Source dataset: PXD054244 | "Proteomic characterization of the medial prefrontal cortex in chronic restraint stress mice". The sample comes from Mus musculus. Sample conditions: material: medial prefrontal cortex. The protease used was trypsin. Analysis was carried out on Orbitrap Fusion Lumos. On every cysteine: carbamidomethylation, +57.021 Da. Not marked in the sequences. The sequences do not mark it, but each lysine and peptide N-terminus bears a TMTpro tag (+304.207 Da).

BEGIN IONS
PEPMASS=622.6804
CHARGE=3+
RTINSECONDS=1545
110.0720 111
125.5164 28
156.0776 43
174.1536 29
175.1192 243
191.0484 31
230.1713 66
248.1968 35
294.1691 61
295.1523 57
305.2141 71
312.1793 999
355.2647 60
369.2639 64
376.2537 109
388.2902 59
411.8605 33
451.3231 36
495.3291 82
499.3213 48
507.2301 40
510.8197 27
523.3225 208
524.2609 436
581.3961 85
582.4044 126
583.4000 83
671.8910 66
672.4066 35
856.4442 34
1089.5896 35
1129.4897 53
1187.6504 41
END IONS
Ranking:
1. KPYVMDPDHR [99%]
Modifications: only the fixed ones
Theoretical neutral mass: 1865.0115 Da
Mass error: +4.2 ppm
Explained intensity: 62%
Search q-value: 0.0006
Protein match: AP-3 complex subunit beta-2 (Ap3b2, Q9JME5)
Protein positions: 294-303
Organism: Mus musculus
Observed mass: 1865.019 Da
Peaks accounted for: 110.07 -> imm(H) | 175.12 -> y1+ | 294.17 -> y2-H2O+ | 295.15 -> y2-NH3+ | 305.21 -> tag ion | 312.18 -> y2+ | 369.26 -> b1++ | 499.32 -> b3++ | 507.23 -> y4-NH3+ | 524.26 -> y4+ | 671.89 -> b6++